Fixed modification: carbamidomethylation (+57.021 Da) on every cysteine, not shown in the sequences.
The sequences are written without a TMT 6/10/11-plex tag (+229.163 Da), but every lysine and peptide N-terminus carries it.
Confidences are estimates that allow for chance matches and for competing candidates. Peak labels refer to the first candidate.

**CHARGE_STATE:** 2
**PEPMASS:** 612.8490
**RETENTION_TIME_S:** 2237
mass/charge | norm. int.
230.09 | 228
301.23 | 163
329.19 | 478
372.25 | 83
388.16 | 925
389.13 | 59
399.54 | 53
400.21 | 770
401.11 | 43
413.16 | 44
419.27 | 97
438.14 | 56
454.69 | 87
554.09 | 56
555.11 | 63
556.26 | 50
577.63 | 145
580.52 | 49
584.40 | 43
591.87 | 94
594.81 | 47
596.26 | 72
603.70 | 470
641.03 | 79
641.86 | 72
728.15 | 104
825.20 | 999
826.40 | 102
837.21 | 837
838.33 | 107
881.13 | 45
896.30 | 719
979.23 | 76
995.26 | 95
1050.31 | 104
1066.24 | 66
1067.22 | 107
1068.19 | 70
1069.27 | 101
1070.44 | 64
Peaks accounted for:
a1: 301.23
b1: 329.19
a2: 372.25
y4: 388.16
y4 13C: 389.13
b2: 400.21
b2 13C: 401.11
y9++: 413.16
parent-H2O++: 603.70
y8: 728.15
y9: 825.20
y9 13C: 826.40
b7: 837.21
b7 13C: 838.33
y10: 896.30
b9: 979.23
b10: 1050.31
Interpretation: VAPPAGDAAAR [99%]
Elemental formula: C50[13C]4H90N15[15N]O16; Theoretical neutral mass: 1223.6825 Da; Precursor mass error: +0.8 ppm; Share of listed intensity explained: 77%; Neutral mass: 1223.683 Da

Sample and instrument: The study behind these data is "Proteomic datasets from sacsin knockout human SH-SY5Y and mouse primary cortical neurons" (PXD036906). Organism: Mus musculus. Digestion enzyme: trypsin. Ions fragmented via CID. Fragment m/z values are accurate only to about 0.5.